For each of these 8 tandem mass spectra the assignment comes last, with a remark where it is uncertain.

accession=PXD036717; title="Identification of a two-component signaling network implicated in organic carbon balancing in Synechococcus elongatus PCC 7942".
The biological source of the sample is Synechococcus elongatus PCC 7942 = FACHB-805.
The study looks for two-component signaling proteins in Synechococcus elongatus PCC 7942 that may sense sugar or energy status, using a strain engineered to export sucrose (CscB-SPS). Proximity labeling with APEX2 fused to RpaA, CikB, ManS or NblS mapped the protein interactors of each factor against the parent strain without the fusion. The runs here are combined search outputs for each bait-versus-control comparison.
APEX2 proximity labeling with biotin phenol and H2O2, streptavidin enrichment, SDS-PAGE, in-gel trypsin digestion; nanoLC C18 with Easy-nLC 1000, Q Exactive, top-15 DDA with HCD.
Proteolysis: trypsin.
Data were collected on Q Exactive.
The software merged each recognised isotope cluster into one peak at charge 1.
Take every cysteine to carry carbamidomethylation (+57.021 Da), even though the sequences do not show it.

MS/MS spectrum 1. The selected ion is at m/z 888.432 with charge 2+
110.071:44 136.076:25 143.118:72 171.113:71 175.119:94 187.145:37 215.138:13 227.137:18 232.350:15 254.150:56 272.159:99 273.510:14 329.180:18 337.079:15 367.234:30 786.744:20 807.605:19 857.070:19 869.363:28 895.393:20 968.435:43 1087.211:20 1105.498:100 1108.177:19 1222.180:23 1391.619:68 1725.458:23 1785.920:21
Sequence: GITINTAHVEYETGN(deam)R
Match confidence: strong
Modifications: deamidation on N15; Formula: C75H118N22O28; Protein's organism: Synechococcus elongatus
Annotation:
- imm(H), 110.071
- imm(Y), 136.076
- a2, 143.118
- b2, 171.113
- y1, 175.119
- int. IT-CO, 187.145
- int. IT, 215.138
- b3-H2O, 254.150
- b3, 272.159
- int. TIN, 329.180
- b4-H2O, 367.234
- y7, 869.363
- y8, 968.435
- y9, 1105.498
- y12, 1391.619

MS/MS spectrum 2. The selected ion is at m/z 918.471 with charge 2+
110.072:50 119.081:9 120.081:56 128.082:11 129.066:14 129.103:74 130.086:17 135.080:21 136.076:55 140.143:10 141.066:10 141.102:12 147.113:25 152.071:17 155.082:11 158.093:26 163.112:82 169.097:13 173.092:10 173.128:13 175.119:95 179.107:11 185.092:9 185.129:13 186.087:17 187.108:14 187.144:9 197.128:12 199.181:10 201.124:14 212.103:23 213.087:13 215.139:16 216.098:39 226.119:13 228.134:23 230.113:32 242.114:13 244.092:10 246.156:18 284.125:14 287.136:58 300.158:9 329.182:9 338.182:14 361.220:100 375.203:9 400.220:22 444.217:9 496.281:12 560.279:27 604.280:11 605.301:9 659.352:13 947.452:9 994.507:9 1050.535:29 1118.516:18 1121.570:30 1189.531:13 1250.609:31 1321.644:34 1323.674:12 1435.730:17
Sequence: TNALLAEAGNSVGAYGVAR picked at isotope +2
Match confidence: strong
Modifications: none; Formula: C78H128N24O27; Protein's organism: Synechococcus elongatus
Annotation:
- imm(Y), 136.076
- y1-NH3, 158.093
- y1, 175.119
- b2, 216.098
- int. VGA, 228.134
- y2, 246.156
- b3, 287.136
- b4, 400.220
- b5-NH3, 496.281
- y11, 1050.535
- y12, 1121.570
- y13, 1250.609
- y14, 1321.644

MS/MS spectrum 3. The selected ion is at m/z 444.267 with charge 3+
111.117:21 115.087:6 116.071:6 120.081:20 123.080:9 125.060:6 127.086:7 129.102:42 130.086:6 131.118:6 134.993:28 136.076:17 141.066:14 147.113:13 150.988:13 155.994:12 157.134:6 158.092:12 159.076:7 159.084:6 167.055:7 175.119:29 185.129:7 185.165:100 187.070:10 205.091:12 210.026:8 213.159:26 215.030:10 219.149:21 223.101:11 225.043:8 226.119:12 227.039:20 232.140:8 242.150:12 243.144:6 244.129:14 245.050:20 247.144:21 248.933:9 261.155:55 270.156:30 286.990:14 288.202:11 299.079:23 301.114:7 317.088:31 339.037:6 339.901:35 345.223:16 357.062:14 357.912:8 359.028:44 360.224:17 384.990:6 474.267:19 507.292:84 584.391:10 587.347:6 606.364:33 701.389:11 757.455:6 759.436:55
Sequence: KTELRGGLLEGR picked at isotope +2
Match confidence: moderate
Annotation:
- y1-NH3, 158.092
- y1, 175.119
- y2, 232.140
- y4, 474.267
- y5, 587.347
- y7, 701.389

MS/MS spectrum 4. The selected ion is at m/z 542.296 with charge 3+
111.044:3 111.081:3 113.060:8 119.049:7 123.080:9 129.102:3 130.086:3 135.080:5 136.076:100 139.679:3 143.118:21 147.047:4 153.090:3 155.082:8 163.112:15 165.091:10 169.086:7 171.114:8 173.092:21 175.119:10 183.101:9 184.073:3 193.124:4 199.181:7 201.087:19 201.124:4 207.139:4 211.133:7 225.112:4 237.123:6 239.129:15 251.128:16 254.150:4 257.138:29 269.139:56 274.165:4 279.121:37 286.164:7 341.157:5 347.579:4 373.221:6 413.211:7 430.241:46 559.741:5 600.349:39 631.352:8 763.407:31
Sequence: AEIGLTYIYGIGPTR picked at isotope +1
Match confidence: strong
Modifications: none; Formula: C75H118N18O22; Protein's organism: Synechococcus elongatus
Annotation:
- imm(Y), 136.076
- int. IG-CO, 143.118
- int. GP, 155.082
- int. IG, 171.114
- a2, 173.092
- y1, 175.119
- b2, 201.087
- y3, 373.221
- y4-NH3, 413.211
- y4, 430.241
- y6, 600.349
- y7, 763.407

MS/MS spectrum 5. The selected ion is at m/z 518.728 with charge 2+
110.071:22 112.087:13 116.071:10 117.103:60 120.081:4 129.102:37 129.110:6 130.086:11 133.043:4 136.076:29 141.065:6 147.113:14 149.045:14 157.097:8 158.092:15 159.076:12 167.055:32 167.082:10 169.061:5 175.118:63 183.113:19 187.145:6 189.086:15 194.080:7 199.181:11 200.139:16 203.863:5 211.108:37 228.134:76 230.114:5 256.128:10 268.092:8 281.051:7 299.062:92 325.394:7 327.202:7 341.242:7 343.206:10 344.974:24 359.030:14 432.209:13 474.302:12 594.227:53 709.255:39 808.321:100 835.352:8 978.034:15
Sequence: VQVDCSGDR picked at isotope +1
Match confidence: strong
Modifications: only the fixed ones; Formula: C39H66N14O17S
Annotation:
- imm(R-NH3), 112.087
- imm(C(cam)), 133.043
- y1-NH3, 158.092
- y1, 175.118
- a2, 200.139
- b2-NH3, 211.108
- b2, 228.134
- b3, 327.202
- y5, 594.227
- y6, 709.255
- y7, 808.321

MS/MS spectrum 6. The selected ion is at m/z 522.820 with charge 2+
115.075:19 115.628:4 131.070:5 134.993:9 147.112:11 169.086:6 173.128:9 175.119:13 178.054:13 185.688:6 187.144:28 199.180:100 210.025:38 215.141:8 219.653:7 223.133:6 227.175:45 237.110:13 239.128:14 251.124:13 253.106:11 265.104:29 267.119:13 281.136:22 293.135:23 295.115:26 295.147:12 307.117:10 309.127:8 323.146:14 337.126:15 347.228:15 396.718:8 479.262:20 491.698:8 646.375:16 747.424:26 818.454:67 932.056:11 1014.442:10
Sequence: LLATAVQ(deam)SLK
Match confidence: strong
Modifications: deamidation on Q7; Formula: C47H85N11O15
Annotation:
- y1, 147.112
- a2, 199.180
- b2, 227.175
- y3, 347.228
- y6, 646.375
- y7, 747.424
- y8, 818.454

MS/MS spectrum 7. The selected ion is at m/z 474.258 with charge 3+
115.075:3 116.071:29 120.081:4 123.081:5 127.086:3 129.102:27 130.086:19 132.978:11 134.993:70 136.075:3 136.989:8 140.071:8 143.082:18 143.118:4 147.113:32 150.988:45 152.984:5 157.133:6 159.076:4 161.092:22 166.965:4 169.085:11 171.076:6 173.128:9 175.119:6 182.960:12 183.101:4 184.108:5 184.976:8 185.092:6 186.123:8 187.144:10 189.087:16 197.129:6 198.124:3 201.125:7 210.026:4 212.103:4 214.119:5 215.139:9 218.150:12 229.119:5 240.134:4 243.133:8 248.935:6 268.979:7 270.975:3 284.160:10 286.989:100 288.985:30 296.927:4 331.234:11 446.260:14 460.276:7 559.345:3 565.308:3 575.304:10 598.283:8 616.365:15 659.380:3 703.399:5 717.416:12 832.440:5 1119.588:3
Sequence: STLSTVEKN(deam)EAIK
Match confidence: very strong
Modifications: deamidation on N9; Formula: C60H105N15O24; Protein's organism: Synechococcus sp.
Annotation:
- y1-H2O, 129.102
- y1-NH3, 130.086
- y1, 147.113
- a2, 161.092
- b2-H2O, 171.076
- b2, 189.087
- b3-H2O, 284.160
- y3, 331.234
- y4, 460.276
- y5, 575.304
- y6, 703.399
- y7, 832.440
- y10, 1119.588

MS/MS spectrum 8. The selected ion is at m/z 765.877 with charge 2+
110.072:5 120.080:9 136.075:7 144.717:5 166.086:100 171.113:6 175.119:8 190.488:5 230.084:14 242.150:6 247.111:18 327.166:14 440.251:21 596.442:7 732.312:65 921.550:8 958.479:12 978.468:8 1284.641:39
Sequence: VM(ox)PTQLIPN(deam)DTER
Match confidence: moderate
Annotation:
- y1, 175.119
- b2, 247.111
- int. PTQ, 327.166
- int. PTQL, 440.251
- y6, 732.312
- y8, 958.479
- y11, 1284.641